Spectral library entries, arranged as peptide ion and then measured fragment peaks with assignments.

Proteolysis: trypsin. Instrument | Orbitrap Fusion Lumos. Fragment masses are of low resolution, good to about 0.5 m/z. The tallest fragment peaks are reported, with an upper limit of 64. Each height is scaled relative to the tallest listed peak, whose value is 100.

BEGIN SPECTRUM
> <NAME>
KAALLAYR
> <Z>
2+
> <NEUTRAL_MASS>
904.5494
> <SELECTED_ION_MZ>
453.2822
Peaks
[155.1, 3],[157.1, 1],[169.3, 2],
[175.2, 4] = y1,[182.2, 1],[183.2, 3] = b2-NH3,
[197.2, 2],[200.2, 3] = b2,[201.2, 1],
[203.2, 1],[253.2, 1],[254.2, 3] = b3-NH3,
[256.2, 1],[271.3, 2] = b3,[321.3, 2] = y2-NH3,
[338.2, 3] = y2,[339.3, 1],[352.4, 8],
[356.4, 2],[367.3, 2],[369.3, 1],
[384.4, 3] = b4,[392.3, 2] = y3-NH3,[393.4, 3],
[394.2, 1],[409.3, 10] = y3,[415.1, 1],
[422.5, 2],[435.6, 1],[436.4, 2],
[440.4, 1],[444.9, 23],[447.2, 1],
[469.4, 1],[497.5, 2],[505.3, 1],
[507.3, 9],[522.4, 22] = y4,[532.4, 1],
[538.0, 1],[549.4, 1],[568.4, 2],
[573.5, 2],[605.3, 1],[606.4, 5],
[613.4, 1],[622.1, 2],[631.4, 1],
[635.5, 22] = y5,[703.5, 10] = a7,[706.5, 76] = y6,
[759.6, 1],[777.5, 100] = y7,[787.5, 7]
END SPECTRUM
Estimated probability: 0.99

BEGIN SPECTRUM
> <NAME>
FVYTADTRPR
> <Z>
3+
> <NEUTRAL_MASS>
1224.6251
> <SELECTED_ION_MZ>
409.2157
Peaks
[173.1, 15],[175.2, 6] = y1,[192.2, 2],
[201.2, 3],[216.1, 3],[219.2, 21] = a2,
[235.3, 2],[237.2, 5],[243.3, 3],
[247.2, 6] = b2,[265.2, 37] = y4^2+,[272.3, 4] = y2,
[303.2, 3],[322.9, 3],[337.2, 2],
[347.3, 2],[355.1, 3],[355.9, 4],
[358.3, 4] = y6^2+,[373.3, 2],[377.4, 4],
[383.2, 4],[387.3, 2],[391.3, 6],
[392.0, 3],[399.6, 3],[400.4, 5],
[417.3, 7],[447.8, 12],[448.5, 3],
[451.3, 3],[454.3, 3],[468.4, 3],
[470.3, 3],[472.5, 3],[473.4, 4],
[481.5, 10] = y8-H2O^2+,[482.3, 3],[490.5, 100] = y8^2+,
[494.6, 5],[503.6, 14],[512.5, 57],
[529.3, 5] = y4,[530.4, 13],[531.3, 2],
[540.0, 21] = y9^2+,[545.3, 4],[560.4, 5],
[561.8, 9],[601.4, 16],[627.3, 6],
[644.4, 4] = y5,[658.4, 2],[673.4, 5],
[698.4, 9] = y6-NH3,[712.4, 5],[715.4, 7] = y6,
[764.5, 2],[772.5, 3],[799.4, 7],
[816.4, 6] = y7,[823.4, 3],[849.5, 3],
[867.5, 2]
END SPECTRUM
Estimated probability: 0.99

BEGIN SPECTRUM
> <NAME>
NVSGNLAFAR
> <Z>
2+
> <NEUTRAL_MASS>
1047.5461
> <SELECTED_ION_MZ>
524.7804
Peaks
[169.0, 2],[186.0, 1],[186.1, 22] = a2,
[214.1, 6] = b2,[393.2, 2] = y3,[464.3, 6] = y4,
[472.7, 1],[507.3, 2],[516.1, 2],
[537.9, 2],[551.5, 1],[577.4, 3] = y5,
[579.6, 1],[587.5, 3],[608.4, 1],
[645.2, 1],[670.6, 2],[672.4, 2],
[673.4, 1],[680.5, 7],[691.4, 3] = y6,
[737.1, 2],[748.5, 14] = y7,[763.3, 1],
[817.5, 1],[818.5, 3] = y8-NH3,[835.4, 100] = y8,
[844.5, 2],[934.6, 1],[944.6, 14],
[973.6, 1]
END SPECTRUM
Estimated probability: 0.99

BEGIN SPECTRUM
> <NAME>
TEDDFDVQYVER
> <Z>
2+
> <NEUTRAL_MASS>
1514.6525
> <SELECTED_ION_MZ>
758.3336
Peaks
[175.1, 7] = y1,[203.2, 16] = a2,[231.1, 13] = b2,
[304.2, 6] = y2,[346.1, 7] = b3,[360.2, 5],
[403.3, 8] = y3,[443.3, 7] = b4-H2O,[461.2, 10] = b4,
[566.4, 20] = y4,[660.4, 7],[677.4, 10] = y5-NH3,
[694.4, 35] = y5,[701.6, 5],[705.3, 7] = b6-H2O,
[708.2, 8],[714.5, 5],[718.6, 5],
[724.6, 6],[731.6, 5],[740.0, 5],
[741.4, 9],[750.5, 13],[751.6, 6],
[775.5, 5] = y6-H2O,[787.6, 7],[793.4, 39] = y6,
[805.7, 8],[814.6, 5],[816.5, 6],
[821.5, 5],[871.6, 6],[878.8, 5],
[883.6, 6],[888.8, 7],[890.6, 8],
[899.6, 5],[902.5, 14],[908.5, 55] = y7,
[918.6, 5],[931.5, 5],[933.3, 7] = b8-NH3,
[942.6, 5],[955.5, 5],[960.5, 11],
[968.6, 6],[981.3, 11],[988.6, 6],
[997.4, 6],[1006.7, 6],[1013.7, 6],
[1021.7, 5],[1030.6, 6],[1055.5, 43] = y8,
[1059.6, 6],[1104.6, 5],[1114.5, 7],
[1128.7, 5],[1144.7, 5],[1170.6, 31] = y9,
[1189.6, 5],[1268.6, 8] = y10-NH3,[1285.6, 100] = y10,
[1414.7, 5] = y11
END SPECTRUM
Estimated probability: 0.99

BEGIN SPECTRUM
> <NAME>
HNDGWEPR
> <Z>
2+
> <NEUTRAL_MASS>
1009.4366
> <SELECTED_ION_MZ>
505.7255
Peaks
[175.2, 4] = y1,[207.2, 4],[234.2, 6] = b2-H2O,
[235.1, 3],[245.2, 3],[252.2, 16] = b2,
[255.2, 9] = y2-NH3,[272.2, 39] = y2,[305.3, 6],
[340.4, 4],[349.2, 4] = b3-H2O,[359.3, 4],
[367.2, 6] = b3,[383.5, 3],[391.2, 4],
[392.3, 8],[401.2, 6] = y3,[417.3, 4],
[418.4, 5],[419.4, 3],[436.4, 3],
[444.4, 4],[453.9, 15],[457.3, 3],
[469.4, 4],[475.0, 8],[478.3, 9],
[484.5, 4],[487.4, 12],[488.4, 6],
[496.6, 9] = parent-H2O^2+,[497.3, 29],[500.3, 7],
[565.4, 4],[576.3, 5],[582.3, 5] = a5,
[587.4, 4] = y4,[592.3, 3] = b5-H2O,[610.3, 8] = b5,
[630.4, 6],[635.5, 3],[644.4, 37] = y5,
[655.4, 5],[663.4, 4],[679.4, 4],
[685.5, 4],[694.5, 8],[704.4, 3],
[711.3, 5] = a6,[721.4, 4] = b6-H2O,[722.3, 8] = b6-NH3,
[739.3, 32] = b6,[742.4, 4] = y6-NH3,[748.3, 7],
[754.4, 5],[759.4, 45] = y6,[765.4, 4],
[768.4, 5],[792.4, 3],[856.4, 11] = y7-NH3,
[873.4, 100] = y7,[882.4, 4],[884.4, 18],
[897.5, 3]
END SPECTRUM
Estimated probability: 0.99

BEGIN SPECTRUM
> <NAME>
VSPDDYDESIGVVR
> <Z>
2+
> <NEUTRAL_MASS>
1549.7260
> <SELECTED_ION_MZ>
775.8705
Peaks
[159.2, 3] = a2,[175.2, 4] = y1,[185.2, 4],
[187.2, 3] = b2,[213.2, 7],[274.3, 5] = y2,
[300.3, 2],[328.2, 19],[415.3, 4],
[430.4, 17] = y4,[445.2, 2],[463.3, 7],
[491.2, 6],[543.4, 11] = y5,[550.2, 3],
[560.3, 3],[578.3, 3],[588.3, 5],
[606.3, 15],[630.5, 25] = y6,[658.2, 3],
[664.7, 3],[674.1, 11] = y12-H2O^2+,[677.4, 2] = b6,
[682.9, 100] = y12^2+,[688.4, 2],[693.3, 3],
[707.2, 3],[717.4, 6],[726.6, 18] = y13^2+,
[731.6, 2],[735.4, 7],[741.4, 4] = y7-H2O,
[759.5, 34] = y7,[766.7, 3],[772.2, 5],
[786.4, 3],[804.4, 4],[822.3, 5],
[828.7, 6],[856.5, 3] = y8-H2O,[874.5, 54] = y8,
[878.6, 5],[917.4, 4],[921.4, 2] = b8,
[935.3, 3],[945.6, 2],[974.7, 4],
[992.5, 3],[1011.6, 3],[1019.5, 2] = y9-H2O,
[1031.7, 4],[1037.6, 42] = y9,[1064.5, 3],
[1091.5, 3],[1134.6, 3] = y10-H2O,[1152.6, 57] = y10,
[1190.6, 2],[1249.6, 5],[1267.6, 67] = y11,
[1277.7, 5] = b12,[1364.7, 44] = y12,[1451.7, 6] = y13,
[1461.7, 2]
END SPECTRUM
Estimated probability: 0.99